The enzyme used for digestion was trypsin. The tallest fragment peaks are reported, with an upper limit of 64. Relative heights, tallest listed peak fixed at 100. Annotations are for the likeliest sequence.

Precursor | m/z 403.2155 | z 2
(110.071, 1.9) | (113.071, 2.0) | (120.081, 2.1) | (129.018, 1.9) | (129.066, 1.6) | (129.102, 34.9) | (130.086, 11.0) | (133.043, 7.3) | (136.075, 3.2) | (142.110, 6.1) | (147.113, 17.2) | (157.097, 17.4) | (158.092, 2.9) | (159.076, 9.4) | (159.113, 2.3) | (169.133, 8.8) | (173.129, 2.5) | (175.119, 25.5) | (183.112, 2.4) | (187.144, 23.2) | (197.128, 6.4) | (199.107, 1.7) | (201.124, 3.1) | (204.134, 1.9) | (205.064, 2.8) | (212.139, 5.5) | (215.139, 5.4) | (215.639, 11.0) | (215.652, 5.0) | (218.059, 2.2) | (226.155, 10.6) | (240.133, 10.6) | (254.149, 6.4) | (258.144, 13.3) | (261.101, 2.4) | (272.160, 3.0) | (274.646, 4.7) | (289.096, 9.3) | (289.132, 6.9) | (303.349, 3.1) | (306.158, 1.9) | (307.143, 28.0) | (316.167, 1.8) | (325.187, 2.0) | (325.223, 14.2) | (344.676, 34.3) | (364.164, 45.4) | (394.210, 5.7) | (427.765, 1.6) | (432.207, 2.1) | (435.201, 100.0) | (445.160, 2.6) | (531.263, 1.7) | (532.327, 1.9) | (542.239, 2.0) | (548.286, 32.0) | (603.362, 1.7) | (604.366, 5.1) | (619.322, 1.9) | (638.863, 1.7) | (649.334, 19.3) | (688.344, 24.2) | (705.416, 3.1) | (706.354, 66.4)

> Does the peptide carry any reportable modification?
Yes, the following: carbamidomethylation on C7.

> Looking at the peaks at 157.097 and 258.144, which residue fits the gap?
Gap: 101.047 | Match: threonine (T) | Residue mass: 101.048

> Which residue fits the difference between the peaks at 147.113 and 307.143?
The match is cysteine (C) with carbamidomethylation: gap 160.030, residue mass 160.031.

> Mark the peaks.
147.113 y1 +K | 307.143 y2 +C[Carbamidomethyl] | 364.164 y3 +G | 435.201 y4 +A | 548.286 y5 +I | 274.646 y5^2 | 649.334 y6 +T | 706.354 y7 +G | 157.097 b2 +VG | 258.144 b3 +T | 130.086 y1-NH3 | 289.132 y2-H2O | 531.263 y5-NH3 | 316.167 y6-H2O^2 | 688.344 y7-H2O | 344.676 y7-H2O^2 | 240.133 b3-H2O | 129.102 a2 | 394.210 precursor-H2O^2 | 129.066 int AG | 159.076 int GT | 187.144 int TI-CO | 197.128 int TI-H2O | 215.139 int TI | 218.059 int GC[Carbamidomethyl] | 254.149 int GTI-H2O | 272.160 int GTI | 289.096 int AGC[Carbamidomethyl] | 133.043 C(cam) immonium

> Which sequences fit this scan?
VGTIAGC[Carbamidomethyl]K
Assignment confidence: very strong, 99%